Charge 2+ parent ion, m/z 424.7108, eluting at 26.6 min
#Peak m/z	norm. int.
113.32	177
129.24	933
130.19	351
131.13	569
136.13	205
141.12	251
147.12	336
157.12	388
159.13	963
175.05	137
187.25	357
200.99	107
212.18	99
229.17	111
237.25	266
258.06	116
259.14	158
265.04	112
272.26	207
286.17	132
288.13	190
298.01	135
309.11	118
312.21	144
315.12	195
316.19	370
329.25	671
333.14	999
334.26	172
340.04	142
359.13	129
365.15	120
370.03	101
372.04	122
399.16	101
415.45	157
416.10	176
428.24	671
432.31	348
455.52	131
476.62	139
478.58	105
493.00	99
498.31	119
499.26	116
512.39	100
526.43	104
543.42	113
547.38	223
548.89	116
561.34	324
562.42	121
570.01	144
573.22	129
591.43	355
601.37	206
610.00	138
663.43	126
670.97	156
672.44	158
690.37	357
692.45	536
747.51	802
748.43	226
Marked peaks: y1 = 147.12, y2 = 333.14, y3 = 432.31, y4 = 561.34, y5 = 690.37, y6 = 747.51, b3 = 288.13, b2-H2O = 141.12, b4-H2O = 399.16, b5-H2O = 498.31, a2 = 131.13, y4 isotope = 562.42, y6 isotope = 748.43
Peptide: TGEEVWK
Assignment confidence: confident, 99%
PTMs: none; Calculated mass: 847.4076 Da; Precursor error: -0.6 ppm; Order not fixed by the main ion series: none

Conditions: organism=Methylorubrum extorquens PA1. Sample conditions: strain: PA1; material: bacterial cells. The enzyme used for digestion was trypsin. Note that the data were acquired on Orbitrap Fusion with HCD fragmentation. Fragments were measured at unit resolution, so match them within 0.5 m/z.